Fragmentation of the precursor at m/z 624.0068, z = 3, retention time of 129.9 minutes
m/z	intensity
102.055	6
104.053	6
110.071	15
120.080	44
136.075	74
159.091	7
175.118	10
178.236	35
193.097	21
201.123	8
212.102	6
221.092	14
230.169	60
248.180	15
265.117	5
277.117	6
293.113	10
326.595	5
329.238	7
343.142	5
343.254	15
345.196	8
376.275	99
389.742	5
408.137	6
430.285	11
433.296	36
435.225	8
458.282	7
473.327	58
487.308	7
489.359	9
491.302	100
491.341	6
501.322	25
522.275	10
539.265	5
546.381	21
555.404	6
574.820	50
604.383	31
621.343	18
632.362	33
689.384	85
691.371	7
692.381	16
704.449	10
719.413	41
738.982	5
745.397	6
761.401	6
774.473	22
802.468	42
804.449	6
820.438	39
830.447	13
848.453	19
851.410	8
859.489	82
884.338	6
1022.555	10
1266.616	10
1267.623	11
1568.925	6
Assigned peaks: 376.275 [y1 +K[TMT6plex]], 491.302 [y2 +D], 604.383 [y3 +I], 719.413 [y4 +D], 848.453 [y5 +E], 343.254 [b1 +[TMT6plex]-L], 430.285 [b2 +S], 501.322 [b3 +A], 632.362 [b4 +M], 689.384 [b5 +G], 802.468 [b6 +L], 859.489 [b7 +G], 1022.555 [b8 +Y], 1266.616 [b10 +ED], 830.447 [y5-H2O], 473.327 [a3], 774.473 [a6], 193.097 [internal GY-CO], 221.092 [internal GY], 265.117 [internal YE-CO], 293.113 [internal YE], 408.137 [internal YED], 102.055 [imm(E)], 104.053 [imm(M)], 136.075 [imm(Y)], 230.169 [tag ion], 1267.623 [b10 M+1]
Best candidate: [TMT6plex]-LSAMGLGYEDIDK[TMT6plex]
Confidence in the match: 99%
Formula: C77[13C]8H138N16[15N]2O26S
Mass error: +1.4 ppm
Explained intensity: 66%
Protein match: Succinyl-CoA:glutarate-CoA transferase (SUGCT, A0ABI7XEL0)
Position in protein: 138-150
Protein's organism: Felis catus

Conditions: The sample was taken from Felis catus. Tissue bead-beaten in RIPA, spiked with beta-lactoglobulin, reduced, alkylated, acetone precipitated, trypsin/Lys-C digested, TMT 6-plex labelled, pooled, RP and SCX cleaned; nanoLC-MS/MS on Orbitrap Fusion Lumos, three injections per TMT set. Experimental condition: material: kidney cortex. The digest was prepared with trypsin. Recorded on Orbitrap Fusion Lumos.